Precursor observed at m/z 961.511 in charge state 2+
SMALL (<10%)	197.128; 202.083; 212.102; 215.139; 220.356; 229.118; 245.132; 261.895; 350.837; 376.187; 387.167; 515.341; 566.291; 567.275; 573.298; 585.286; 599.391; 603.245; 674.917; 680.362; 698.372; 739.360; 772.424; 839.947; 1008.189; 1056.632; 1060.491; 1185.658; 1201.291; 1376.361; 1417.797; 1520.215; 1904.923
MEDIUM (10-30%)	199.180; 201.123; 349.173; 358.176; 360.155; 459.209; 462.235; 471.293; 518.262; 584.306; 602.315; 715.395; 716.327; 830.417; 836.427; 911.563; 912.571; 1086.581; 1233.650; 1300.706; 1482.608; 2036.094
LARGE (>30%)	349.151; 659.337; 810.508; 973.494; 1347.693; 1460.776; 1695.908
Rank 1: NSFIINFISNLPNVSDK, 0.90
Calculated monoisotopic mass: 1920.9945 Da; Matched intensity: 32%; Bonds covered: 10 of 16; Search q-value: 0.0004; Protein: Mediator of RNA polymerase II transcription subunit 5 (NUT1, P53114); Position in protein: 655-671
Matched peaks: 202.083 = b2 | 349.151 = b3 | 349.173 = y3 | 462.235 = b4 | 659.337 = y6 | 772.424 = y7 | 836.427 = b7 | 973.494 = y9 | 1086.581 = y10 | 1233.650 = y11 | 1347.693 = y12 | 1460.776 = y13

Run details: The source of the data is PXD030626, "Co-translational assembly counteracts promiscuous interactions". This one is from Saccharomyces cerevisiae. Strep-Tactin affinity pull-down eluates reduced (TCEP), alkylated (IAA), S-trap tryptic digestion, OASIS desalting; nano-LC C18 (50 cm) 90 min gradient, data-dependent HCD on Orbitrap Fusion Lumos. Sample conditions: material: affinity pull-down eluate. Proteolytic enzyme: trypsin. Instrument of acquisition: Orbitrap Fusion Lumos. Where isotope peaks gave a fragment's charge, it was converted to its singly charged m/z.